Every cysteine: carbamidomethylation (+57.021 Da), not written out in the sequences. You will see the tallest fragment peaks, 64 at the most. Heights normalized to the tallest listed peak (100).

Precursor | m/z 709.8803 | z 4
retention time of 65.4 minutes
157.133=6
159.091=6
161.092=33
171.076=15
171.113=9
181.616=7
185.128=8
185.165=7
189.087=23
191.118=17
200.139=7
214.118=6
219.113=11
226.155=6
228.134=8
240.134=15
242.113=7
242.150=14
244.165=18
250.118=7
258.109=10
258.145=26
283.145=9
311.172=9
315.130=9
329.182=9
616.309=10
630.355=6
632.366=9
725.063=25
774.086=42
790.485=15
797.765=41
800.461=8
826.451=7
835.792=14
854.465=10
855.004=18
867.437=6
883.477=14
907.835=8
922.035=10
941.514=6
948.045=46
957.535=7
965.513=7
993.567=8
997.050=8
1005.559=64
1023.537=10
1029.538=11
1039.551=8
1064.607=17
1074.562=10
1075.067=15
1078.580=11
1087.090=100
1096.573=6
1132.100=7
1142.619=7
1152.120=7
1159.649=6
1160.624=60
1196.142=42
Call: TSSGLAFYDWETLQLVRRIEVQPK (0.90)
Theoretical neutral mass: 2835.4919 Da | Intensity explained: 76% | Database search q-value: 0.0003 | Protein's organism: Drosophila melanogaster | Measured neutral mass: 2835.492 Da | Order not shown by the fragments: T1-S2, G4-L5, T12-Q22, P23-K24
Peak annotations:
1087.090  y17²⁺
1005.559  y16²⁺
1160.624  y18²⁺
948.045  y15²⁺
774.086  y18³⁺
1196.142  y19²⁺
797.765  y19³⁺
161.092  a2
258.145  internal SGL
725.063  y17³⁺
189.087  b2
855.004  y14²⁺
244.165  y2
191.118  internal AF-CO
790.485  y13²⁺
171.076  b2-H2O
240.134  internal SGL-H2O
242.150  internal LQ
883.477  y22³⁺
1078.580  y17-NH3²⁺
219.113  internal AF
258.109  b3-H2O
854.465  y21³⁺
171.113  internal GL
315.130  b4-H2O
632.366  y15³⁺
329.182  internal SGLA
997.050  y16-NH3²⁺
185.128  internal LA
228.134  internal VQ
200.139  internal VQ-CO
1152.120  y18-NH3²⁺
226.155  y2-H2O
159.091  imm. W
157.133  internal LA-CO

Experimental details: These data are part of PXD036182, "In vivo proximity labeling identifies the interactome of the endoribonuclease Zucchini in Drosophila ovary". The sample was sourced from Drosophila melanogaster. Proteolysis: trypsin. Instrument: Orbitrap Eclipse; fragmentation: HCD.